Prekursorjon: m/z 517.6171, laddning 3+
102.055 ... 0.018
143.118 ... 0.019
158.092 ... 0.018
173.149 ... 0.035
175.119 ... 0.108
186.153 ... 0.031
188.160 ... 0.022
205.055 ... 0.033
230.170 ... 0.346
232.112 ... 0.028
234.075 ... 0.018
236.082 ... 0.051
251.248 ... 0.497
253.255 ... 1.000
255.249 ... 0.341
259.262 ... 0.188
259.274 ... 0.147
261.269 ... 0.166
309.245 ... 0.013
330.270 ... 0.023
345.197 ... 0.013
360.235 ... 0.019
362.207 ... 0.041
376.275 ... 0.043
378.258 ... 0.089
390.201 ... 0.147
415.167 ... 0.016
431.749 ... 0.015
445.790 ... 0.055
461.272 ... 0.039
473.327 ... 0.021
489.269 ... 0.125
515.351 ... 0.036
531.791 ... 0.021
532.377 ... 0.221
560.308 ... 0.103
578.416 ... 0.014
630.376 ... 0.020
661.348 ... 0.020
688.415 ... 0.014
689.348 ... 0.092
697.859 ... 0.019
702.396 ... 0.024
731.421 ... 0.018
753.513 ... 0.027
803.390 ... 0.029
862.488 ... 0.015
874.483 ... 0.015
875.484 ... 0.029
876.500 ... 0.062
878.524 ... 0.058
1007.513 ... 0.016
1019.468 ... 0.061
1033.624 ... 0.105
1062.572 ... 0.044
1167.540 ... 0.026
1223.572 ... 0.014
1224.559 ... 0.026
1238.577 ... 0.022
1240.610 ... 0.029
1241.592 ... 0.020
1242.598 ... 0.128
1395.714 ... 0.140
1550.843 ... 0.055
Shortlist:
1. (tmt)-C(cam)VAENTDK(tmt)R | fair, 75%
2. another sequence or form | speculative, 25%
Fragment ions:
102.055 ... 0.018 <immonium E>
143.118 ... 0.019 <n/a>
158.092 ... 0.018 <y1-NH3>
173.149 ... 0.035 <n/a>
175.119 ... 0.108 <y1>
186.153 ... 0.031 <n/a>
188.160 ... 0.022 <n/a>
205.055 ... 0.033 <n/a>
230.170 ... 0.346 <intact tag>
232.112 ... 0.028 <n/a>
234.075 ... 0.018 <n/a>
236.082 ... 0.051 <n/a>
251.248 ... 0.497 <n/a>
253.255 ... 1.000 <n/a>
255.249 ... 0.341 <n/a>
259.262 ... 0.188 <n/a>
259.274 ... 0.147 <n/a>
261.269 ... 0.166 <n/a>
309.245 ... 0.013 <n/a>
330.270 ... 0.023 <n/a>
345.197 ... 0.013 <n/a>
360.235 ... 0.019 <n/a>
362.207 ... 0.041 <a1>
376.275 ... 0.043 <n/a>
378.258 ... 0.089 <n/a>
390.201 ... 0.147 <b1>
415.167 ... 0.016 <n/a>
431.749 ... 0.015 <y5++>
445.790 ... 0.055 <n/a>
461.272 ... 0.039 <a2>
473.327 ... 0.021 <n/a>
489.269 ... 0.125 <b2>
515.351 ... 0.036 <y2-NH3>
531.791 ... 0.021 <y7++>
532.377 ... 0.221 <y2>
560.308 ... 0.103 <b3>
578.416 ... 0.014 <n/a>
630.376 ... 0.020 <y3-NH3>
661.348 ... 0.020 <n/a>
688.415 ... 0.014 <n/a>
689.348 ... 0.092 <b4>
697.859 ... 0.019 <n/a>
702.396 ... 0.024 <n/a>
731.421 ... 0.018 <y4-NH3>
753.513 ... 0.027 <n/a>
803.390 ... 0.029 <b5>
862.488 ... 0.015 <y5>
874.483 ... 0.015 <n/a>
875.484 ... 0.029 <n/a>
876.500 ... 0.062 <n/a>
878.524 ... 0.058 <n/a>
1007.513 ... 0.016 <n/a>
1019.468 ... 0.061 <b7>
1033.624 ... 0.105 <n/a>
1062.572 ... 0.044 <y7>
1167.540 ... 0.026 <n/a>
1223.572 ... 0.014 <n/a>
1224.559 ... 0.026 <n/a>
1238.577 ... 0.022 <n/a>
1240.610 ... 0.029 <n/a>
1241.592 ... 0.020 <n/a>
1242.598 ... 0.128 <n/a>
1395.714 ... 0.140 <n/a>
1550.843 ... 0.055 <prec>

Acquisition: The sample was taken from Mytilus galloprovincialis. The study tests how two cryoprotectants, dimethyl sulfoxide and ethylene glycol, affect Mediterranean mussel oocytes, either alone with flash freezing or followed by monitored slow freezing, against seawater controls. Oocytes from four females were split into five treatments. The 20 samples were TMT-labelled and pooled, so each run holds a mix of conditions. The sample: material: oocytes; multiplexed conditions: seawater control, DMSO 1.5 M, ethylene glycol 1.5 M, each cryoprotectant with flash freezing or monitored slow freezing; fraction: 3. Digestion: trypsin. Acquired on LTQ Orbitrap Elite.